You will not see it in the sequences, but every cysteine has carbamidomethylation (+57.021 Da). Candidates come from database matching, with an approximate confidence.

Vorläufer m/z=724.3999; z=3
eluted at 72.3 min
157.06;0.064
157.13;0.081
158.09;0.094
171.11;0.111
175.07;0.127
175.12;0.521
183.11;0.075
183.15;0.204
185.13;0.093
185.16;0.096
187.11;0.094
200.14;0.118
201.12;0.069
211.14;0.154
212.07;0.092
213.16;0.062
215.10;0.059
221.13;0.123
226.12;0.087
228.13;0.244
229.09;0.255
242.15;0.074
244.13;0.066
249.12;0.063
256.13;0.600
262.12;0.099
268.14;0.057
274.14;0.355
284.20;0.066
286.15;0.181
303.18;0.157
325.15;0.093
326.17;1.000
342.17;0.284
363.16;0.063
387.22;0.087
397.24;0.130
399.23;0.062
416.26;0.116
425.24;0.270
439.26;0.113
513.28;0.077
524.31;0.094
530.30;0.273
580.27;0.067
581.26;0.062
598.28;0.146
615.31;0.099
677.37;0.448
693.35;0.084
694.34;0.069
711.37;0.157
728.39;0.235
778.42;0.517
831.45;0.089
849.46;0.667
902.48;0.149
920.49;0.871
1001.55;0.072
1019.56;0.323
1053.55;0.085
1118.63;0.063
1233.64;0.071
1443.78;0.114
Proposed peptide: SSVINNLPLDVVAATFNLQR (99%)
Mods: none; Elemental formula: C96H159N27O30; Calculated mass: 2170.1746 Da; Explained intensity: 89%; Cleavages seen: 15 of 19; Specificity: one end was not made by the enzyme
Annotated peaks: PLD internal 326.17, y8 920.49, y7 849.46, b3-H2O 256.13, y1 175.12, y6 778.42, y5 677.37, b3 274.14, y9 1019.56, INN internal 342.17, y4 530.30, PLDV internal 425.24, NN internal 229.09, IN internal 228.13, b7 728.39, LP-CO internal 183.15, y2-NH3 286.15, b7-NH3 711.37, y2 303.18, LP internal 211.14, y8-H2O 902.48, b6-NH3 598.28, b2 175.07, TF-CO internal 221.13, IN-CO internal 200.14, y3 416.26, y13 1443.78, VA internal 171.11, FN internal 262.12, b6 615.31, VI-CO internal 185.16, SV internal 187.11, y1-NH3 158.09, PLDVV internal 524.31, y7-H2O 831.45, b4 387.22, AAT-H2O internal 226.12, b10 1053.55, y4-NH3 513.28, LQ internal 242.15, y9-H2O 1001.55, AAT internal 244.13, b2-H2O 157.06, TFN internal 363.16, y10 1118.63, TF internal 249.12, y3-NH3 399.23, VI internal 213.16, DV internal 215.10

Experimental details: Proteolysis: trypsin. Fragmentation: HCD.